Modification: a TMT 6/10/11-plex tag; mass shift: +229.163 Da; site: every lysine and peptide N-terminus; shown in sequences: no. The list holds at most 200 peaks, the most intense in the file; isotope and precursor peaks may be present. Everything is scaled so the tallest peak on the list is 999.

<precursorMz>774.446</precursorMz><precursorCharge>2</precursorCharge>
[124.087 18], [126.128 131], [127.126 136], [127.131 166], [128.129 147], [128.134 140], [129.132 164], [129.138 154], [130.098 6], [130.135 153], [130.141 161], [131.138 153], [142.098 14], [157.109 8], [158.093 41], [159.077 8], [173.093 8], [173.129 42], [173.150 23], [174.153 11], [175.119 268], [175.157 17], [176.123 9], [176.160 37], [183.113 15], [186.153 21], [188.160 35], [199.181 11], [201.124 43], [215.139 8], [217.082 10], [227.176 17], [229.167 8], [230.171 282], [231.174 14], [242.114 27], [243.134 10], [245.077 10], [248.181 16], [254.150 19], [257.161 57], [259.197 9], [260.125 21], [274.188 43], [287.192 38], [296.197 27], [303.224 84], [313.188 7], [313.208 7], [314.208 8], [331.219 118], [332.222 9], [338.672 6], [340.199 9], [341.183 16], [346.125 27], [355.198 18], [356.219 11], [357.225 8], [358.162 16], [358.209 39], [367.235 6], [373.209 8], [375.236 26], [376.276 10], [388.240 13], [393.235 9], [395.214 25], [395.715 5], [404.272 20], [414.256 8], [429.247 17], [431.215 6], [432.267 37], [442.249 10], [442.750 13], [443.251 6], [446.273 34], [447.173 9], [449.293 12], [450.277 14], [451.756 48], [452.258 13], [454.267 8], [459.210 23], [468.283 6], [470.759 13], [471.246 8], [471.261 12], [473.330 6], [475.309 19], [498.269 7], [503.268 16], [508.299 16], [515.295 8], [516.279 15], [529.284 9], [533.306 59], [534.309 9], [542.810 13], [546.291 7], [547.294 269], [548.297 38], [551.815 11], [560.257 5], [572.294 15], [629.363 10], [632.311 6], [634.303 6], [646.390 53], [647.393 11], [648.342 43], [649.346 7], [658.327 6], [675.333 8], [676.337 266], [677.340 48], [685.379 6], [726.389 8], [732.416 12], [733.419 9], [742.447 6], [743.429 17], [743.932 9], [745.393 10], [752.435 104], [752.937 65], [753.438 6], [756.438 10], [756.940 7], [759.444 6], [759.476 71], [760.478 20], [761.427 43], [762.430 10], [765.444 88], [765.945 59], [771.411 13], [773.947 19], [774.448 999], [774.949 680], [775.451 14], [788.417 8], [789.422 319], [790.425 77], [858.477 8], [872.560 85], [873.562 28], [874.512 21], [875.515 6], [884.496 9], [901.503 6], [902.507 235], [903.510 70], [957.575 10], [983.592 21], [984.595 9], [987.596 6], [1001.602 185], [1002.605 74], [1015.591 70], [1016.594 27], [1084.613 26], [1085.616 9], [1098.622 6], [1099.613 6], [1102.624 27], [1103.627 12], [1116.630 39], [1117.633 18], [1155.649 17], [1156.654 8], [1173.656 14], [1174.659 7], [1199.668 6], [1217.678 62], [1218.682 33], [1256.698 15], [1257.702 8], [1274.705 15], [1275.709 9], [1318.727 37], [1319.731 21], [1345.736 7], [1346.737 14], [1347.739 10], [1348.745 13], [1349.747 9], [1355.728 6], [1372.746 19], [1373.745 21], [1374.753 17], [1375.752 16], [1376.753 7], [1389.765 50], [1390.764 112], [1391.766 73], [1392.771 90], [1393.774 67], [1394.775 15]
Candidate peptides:
1) TTDEILLSATVR [very high, 99%]
Mods: only the fixed ones
Chemical formula: C64[13C]4H119N16[15N]O23
Monoisotopic mass: 1546.8769 Da
Bonds covered: 11 of 11
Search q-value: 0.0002
Source protein: Sorting nexin 6, isoform B (Snx6, M9NDI3)
Residues whose order the peaks leave open: none
Fragment assignments: 126.128 -> reporter ion | 127.126 -> reporter ion | 127.131 -> reporter ion | 128.129 -> reporter ion | 128.134 -> reporter ion | 129.132 -> reporter ion | 129.138 -> reporter ion | 130.135 -> reporter ion | 130.141 -> reporter ion | 131.138 -> reporter ion | 157.109 -> y1-H2O | 158.093 -> y1-NH3 | 159.077 -> SA internal | 173.093 -> AT internal | 173.129 -> LS-CO internal | 175.119 -> y1 | 176.123 -> y1 isotope | 183.113 -> LS-H2O internal | 199.181 -> IL-CO internal | 201.124 -> LS internal | 215.139 -> EI-CO internal | 217.082 -> TD internal | 227.176 -> IL internal | 230.171 -> cleaved tag | 231.174 -> cleaved tag isotope | 242.114 -> SAT-H2O internal | 243.134 -> EI internal | 245.077 -> DE internal | 257.161 -> y2-NH3 | 260.125 -> SAT internal | 274.188 -> y2 | 296.197 -> LLS-H2O internal | 303.224 -> a1 | 314.208 -> LLS internal | 331.219 -> b1 | 332.222 -> b1 isotope | 346.125 -> TDE internal | 356.219 -> EIL internal | 357.225 -> y3-H2O | 358.162 -> DEI internal | 358.209 -> y3-NH3 | 373.209 -> LSAT internal | 375.236 -> y3 | 404.272 -> a2 | 414.256 -> b2-H2O | 429.247 -> y4-NH3 | 432.267 -> b2 | 446.273 -> y4 | 459.210 -> TDEI internal | 471.246 -> DEIL internal | 515.295 -> y5-H2O | 516.279 -> y5-NH3 | 529.284 -> b3-H2O | 533.306 -> y5 | 534.309 -> y5 isotope | 547.294 -> b3 | 548.297 -> b3 isotope | 629.363 -> y6-NH3 | 646.390 -> y6 | 647.393 -> y6 isotope | 648.342 -> a4 | 649.346 -> a4 isotope | 658.327 -> b4-H2O | 676.337 -> b4 | 677.340 -> b4 isotope | 742.447 -> y7-NH3 | 759.476 -> y7 | 760.478 -> y7 isotope | 761.427 -> a5 | 762.430 -> a5 isotope | 765.444 -> prec-H2O++ | 765.945 -> prec-H2O++ isotope | 771.411 -> b5-H2O | 774.448 -> prec++ | 774.949 -> prec++ isotope | 775.451 -> prec++ 2nd isotope | 789.422 -> b5 | 790.425 -> b5 isotope | 872.560 -> y8 | 873.562 -> y8 isotope | 874.512 -> a6 | 875.515 -> a6 isotope | 884.496 -> b6-H2O | 902.507 -> b6 | 903.510 -> b6 isotope | 983.592 -> y9-H2O | 984.595 -> y9-H2O isotope | 987.596 -> a7 | 1001.602 -> y9 | 1002.605 -> y9 isotope | 1015.591 -> b7 | 1016.594 -> b7 isotope | 1084.613 -> b8-H2O | 1085.616 -> b8-H2O isotope | 1098.622 -> y10-H2O | 1099.613 -> y10-NH3 | 1102.624 -> b8 | 1103.627 -> b8 isotope | 1116.630 -> y10 | 1117.633 -> y10 isotope | 1155.649 -> b9-H2O | 1156.654 -> b9-H2O isotope | 1173.656 -> b9 | 1174.659 -> b9 isotope | 1199.668 -> y11-H2O | 1217.678 -> y11 | 1218.682 -> y11 isotope | 1256.698 -> b10-H2O | 1257.702 -> b10-H2O isotope | 1274.705 -> b10 | 1275.709 -> b10 isotope

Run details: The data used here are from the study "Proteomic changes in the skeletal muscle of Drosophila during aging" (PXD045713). In terms of species, the sample is from Drosophila melanogaster. Experimental condition: run type: fraction series; strain: w1118; material: thorax (skeletal muscle), male; mixed conditions: age 1 week and 8 weeks; fraction: 15. Cleavage enzyme: trypsin. Note that the data were acquired on Orbitrap Fusion with HCD fragmentation.